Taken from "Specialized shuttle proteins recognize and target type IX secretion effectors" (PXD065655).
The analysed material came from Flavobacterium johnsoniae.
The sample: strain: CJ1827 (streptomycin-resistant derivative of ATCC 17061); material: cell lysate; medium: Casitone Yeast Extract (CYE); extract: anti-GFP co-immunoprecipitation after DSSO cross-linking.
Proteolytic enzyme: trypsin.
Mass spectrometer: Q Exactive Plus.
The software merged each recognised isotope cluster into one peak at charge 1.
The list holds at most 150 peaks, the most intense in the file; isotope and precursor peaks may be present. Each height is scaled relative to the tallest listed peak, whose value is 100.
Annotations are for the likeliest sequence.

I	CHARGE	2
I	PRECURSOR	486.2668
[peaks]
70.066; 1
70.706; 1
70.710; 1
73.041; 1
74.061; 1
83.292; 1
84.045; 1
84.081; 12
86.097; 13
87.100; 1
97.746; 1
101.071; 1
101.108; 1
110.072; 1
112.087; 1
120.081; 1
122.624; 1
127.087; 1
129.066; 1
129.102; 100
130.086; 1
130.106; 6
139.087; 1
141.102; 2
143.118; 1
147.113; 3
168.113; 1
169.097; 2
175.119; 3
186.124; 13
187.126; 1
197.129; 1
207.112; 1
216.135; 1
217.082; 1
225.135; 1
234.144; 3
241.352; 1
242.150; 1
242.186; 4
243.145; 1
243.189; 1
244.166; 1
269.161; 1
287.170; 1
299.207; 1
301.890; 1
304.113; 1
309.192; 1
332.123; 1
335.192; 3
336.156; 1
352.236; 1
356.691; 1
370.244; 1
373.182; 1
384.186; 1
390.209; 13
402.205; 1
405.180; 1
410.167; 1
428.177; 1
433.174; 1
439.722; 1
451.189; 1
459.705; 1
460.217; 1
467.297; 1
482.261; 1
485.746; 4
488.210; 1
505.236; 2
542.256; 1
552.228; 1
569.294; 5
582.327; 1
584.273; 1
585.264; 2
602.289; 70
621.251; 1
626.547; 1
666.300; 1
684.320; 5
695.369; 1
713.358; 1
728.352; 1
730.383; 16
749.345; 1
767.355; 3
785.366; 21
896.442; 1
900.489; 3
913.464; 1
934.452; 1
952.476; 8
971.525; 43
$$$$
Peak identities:
175.119 → y1 +R
390.209 → y3 +SQ
505.236 → y4 +D
602.289 → y5 +P
730.383 → y6 +K
900.489 → y8 +GL
129.066 → b2 +AG
242.150 → b3 +L
370.244 → b4 +K
467.297 → b5 +P
582.327 → b6 +D
373.182 → y3-NH3
488.210 → y4-NH3
584.273 → y5-H2O
585.264 → y5-NH3
713.358 → y6-NH3
356.691 → y6-H2O(2+)
352.236 → b4-H2O
101.071 → a2
971.525 → precursor
299.207 → int. GLK
428.177 → int. PDSQ
70.066 → imm(P)
84.045 → imm(Q-NH3)
84.081 → imm(K-NH3)
86.097 → imm(L/I)
101.108 → imm(K)
112.087 → imm(R-NH3)
87.100 → imm(L/I) isotope
Proposed peptides: {"AGLKPDSQR": 0.99}
Bonds covered: 7 of 8 | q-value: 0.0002 | Neutral mass: 970.519 Da | Residues whose order the peaks leave open: S7-Q8